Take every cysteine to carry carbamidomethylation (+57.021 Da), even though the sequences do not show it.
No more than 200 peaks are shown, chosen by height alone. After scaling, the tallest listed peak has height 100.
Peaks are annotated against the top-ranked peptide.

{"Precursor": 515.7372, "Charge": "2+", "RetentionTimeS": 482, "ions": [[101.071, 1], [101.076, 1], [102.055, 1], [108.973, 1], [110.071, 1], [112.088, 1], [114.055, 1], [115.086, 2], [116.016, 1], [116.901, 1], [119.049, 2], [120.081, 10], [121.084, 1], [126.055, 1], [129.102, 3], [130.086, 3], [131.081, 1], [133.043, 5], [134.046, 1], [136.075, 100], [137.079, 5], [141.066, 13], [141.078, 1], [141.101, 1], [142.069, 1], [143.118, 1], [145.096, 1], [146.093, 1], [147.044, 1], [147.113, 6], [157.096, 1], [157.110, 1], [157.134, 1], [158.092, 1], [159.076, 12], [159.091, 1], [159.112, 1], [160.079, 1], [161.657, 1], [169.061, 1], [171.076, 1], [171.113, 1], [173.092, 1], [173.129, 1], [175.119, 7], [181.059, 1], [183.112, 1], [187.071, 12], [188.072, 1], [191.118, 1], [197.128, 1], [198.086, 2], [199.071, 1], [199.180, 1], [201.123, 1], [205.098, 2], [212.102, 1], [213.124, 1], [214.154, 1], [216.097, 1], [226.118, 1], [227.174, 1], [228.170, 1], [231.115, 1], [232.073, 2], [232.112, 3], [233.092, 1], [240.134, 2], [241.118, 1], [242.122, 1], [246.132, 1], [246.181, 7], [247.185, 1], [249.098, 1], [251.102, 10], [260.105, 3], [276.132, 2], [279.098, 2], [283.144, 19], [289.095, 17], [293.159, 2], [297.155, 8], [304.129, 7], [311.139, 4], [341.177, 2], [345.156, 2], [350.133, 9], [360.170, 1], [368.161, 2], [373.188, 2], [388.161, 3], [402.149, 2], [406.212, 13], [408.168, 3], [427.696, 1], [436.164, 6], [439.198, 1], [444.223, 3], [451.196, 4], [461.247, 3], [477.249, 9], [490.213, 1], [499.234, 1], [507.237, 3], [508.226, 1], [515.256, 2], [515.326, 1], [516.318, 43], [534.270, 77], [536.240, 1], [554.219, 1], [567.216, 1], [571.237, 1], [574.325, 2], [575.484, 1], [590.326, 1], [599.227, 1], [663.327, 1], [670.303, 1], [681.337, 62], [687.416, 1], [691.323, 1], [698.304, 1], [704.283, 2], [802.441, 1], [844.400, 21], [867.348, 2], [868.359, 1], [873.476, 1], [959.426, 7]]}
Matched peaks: y1 (147.113); y2 (246.181); y3 (406.212); y4 (477.249); y5 (534.270); y6 (681.337); y7 (844.400); y8 (959.426); b2 (187.071); b3 (350.133); b5 (554.219); y1-18 (129.102); y1-17 (130.086); y2-18 (228.170); b2-18 (169.061); a2 (159.076); int FG (205.098); int AC (232.073); int CV-28 (232.112); int DY-28 (251.102); int CV (260.105); int FGA (276.132); int DY (279.098); int YF-28 (283.144); int GAC (289.095); int YF (311.139); int YFG (368.161); int GACV (388.161); int FGAC (436.164); int YFGA (439.198); immonium F (120.081); immonium C(cam) (133.043); immonium Y (136.075); immonium F iso1 (121.084); immonium C(cam) iso1 (134.046); immonium Y iso1 (137.079); a2 iso1 (160.079); b2 iso1 (188.072); y2 iso1 (247.185)
Top hit: ADYFGACVK
Confidence: 99%
Calculated monoisotopic mass: 1029.4590 Da | Precursor error: +0.9 ppm | Share of listed intensity explained: 73% | Backbone bonds with an ion: 8 of 8 | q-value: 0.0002 | Observed mass: 1029.460 Da

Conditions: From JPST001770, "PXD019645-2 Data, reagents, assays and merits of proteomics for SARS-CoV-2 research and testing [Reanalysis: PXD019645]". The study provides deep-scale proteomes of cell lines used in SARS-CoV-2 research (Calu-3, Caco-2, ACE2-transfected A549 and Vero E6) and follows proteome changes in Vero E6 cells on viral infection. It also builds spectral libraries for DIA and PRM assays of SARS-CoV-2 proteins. Proteins were subjected to digestion with trypsin. Spectrometer: Orbitrap Fusion Lumos.